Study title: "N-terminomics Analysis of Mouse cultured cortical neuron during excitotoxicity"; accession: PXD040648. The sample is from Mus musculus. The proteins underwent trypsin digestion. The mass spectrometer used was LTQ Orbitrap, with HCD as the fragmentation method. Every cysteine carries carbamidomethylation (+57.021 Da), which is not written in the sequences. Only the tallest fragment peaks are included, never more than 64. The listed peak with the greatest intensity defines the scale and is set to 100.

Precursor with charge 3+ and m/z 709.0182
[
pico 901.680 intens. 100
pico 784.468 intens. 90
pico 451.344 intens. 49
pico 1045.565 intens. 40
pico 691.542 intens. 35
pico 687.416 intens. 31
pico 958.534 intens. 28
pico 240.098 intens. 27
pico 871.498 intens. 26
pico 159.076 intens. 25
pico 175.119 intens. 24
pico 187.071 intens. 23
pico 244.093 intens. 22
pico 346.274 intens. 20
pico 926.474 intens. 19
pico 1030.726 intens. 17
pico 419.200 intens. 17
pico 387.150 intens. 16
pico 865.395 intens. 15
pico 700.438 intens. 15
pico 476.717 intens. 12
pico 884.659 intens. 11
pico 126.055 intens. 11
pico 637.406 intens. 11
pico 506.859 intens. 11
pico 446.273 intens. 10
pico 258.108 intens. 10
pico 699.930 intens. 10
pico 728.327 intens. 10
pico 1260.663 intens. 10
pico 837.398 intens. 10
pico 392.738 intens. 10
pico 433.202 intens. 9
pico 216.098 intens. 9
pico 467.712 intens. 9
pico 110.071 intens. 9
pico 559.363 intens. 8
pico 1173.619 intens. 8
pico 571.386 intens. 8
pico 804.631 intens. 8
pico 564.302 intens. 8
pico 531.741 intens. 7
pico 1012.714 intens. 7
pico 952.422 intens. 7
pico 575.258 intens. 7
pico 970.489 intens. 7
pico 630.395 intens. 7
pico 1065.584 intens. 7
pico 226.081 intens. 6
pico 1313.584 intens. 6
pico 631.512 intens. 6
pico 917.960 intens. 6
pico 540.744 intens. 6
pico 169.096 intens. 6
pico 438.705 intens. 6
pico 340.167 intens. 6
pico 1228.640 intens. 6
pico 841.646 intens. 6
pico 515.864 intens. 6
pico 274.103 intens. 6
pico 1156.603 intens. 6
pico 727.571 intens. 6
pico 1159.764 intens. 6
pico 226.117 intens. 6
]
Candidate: DASPGRGSHSQSSSPGALTLGR
Match confidence: almost certain, 99%
Mods: none
Explained intensity: 50%
Source protein: Synapsin-1 (Syn1, O88935)
Location: 425-446
Identified fragments: 110.071 is imm H, 159.076 is a2, 175.119 is y1, 187.071 is b2, 216.098 is internal SQ, 226.117 is internal PGA, 274.103 is b3, 392.738 is y8^2+, 433.202 is b9^2+, 446.273 is y4, 467.712 is b10-H2O^2+, 476.717 is b10^2+, 531.741 is b11-H2O^2+, 540.744 is b11^2+, 559.363 is y5, 575.258 is b12-H2O^2+, 630.395 is y6, 687.416 is y7, 728.327 is b8, 784.468 is y8, 837.398 is a9, 865.395 is b9, 871.498 is y9, 917.960 is y19-NH3^2+, 926.474 is y19^2+, 952.422 is b10, 958.534 is y10, 1045.565 is y11, 1156.603 is y12-NH3, 1173.619 is y12, 1260.663 is y13